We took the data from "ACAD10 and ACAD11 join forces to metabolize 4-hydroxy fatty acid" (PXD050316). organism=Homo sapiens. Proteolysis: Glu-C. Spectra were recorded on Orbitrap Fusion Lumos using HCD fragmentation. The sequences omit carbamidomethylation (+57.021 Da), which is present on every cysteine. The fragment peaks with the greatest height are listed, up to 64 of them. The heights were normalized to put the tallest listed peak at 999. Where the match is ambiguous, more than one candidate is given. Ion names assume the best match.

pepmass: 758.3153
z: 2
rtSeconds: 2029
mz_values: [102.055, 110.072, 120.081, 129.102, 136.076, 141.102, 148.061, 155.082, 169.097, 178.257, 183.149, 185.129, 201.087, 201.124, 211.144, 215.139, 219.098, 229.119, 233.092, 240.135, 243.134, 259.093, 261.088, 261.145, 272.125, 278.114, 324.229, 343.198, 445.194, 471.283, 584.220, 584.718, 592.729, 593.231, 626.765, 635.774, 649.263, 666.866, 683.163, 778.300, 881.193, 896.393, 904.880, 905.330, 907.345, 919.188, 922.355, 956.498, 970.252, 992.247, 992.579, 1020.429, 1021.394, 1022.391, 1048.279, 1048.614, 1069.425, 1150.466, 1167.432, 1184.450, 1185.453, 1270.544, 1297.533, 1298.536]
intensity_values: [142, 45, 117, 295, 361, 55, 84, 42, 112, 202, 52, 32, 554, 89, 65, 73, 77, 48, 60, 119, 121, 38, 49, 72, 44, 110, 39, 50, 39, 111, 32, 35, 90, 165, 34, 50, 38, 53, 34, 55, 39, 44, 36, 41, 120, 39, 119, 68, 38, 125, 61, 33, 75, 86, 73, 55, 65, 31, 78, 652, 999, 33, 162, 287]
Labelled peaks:
immonium E 102.055
immonium F 120.081
immonium Y 136.076
y2-H2O 201.087
y2 219.098
b2-NH3 261.088
b2 278.114
b9-NH3 2+ 584.220
b9-NH3 2+ M+1 584.718
b9 2+ 592.729
b7-NH3 905.330
b7 922.355
b8 1069.425
b9-NH3 1167.432
b9 1184.450
b10 1297.533
Candidates, best first: {"YNEERDDFDLEA": "90%"}
Chemical formula: C64H90N16O27
Calculated monoisotopic mass: 1514.6161 Da
Error: -0.1 ppm
Share of listed intensity explained: 37%
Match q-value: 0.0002
From protein: U3 small nucleolar ribonucleoprotein protein IMP3 (IMP3, Q9NV31)
Location: 173-184
Species: Homo sapiens
Stretches of unproven order: Y1-N2, E3-D7, E11-A12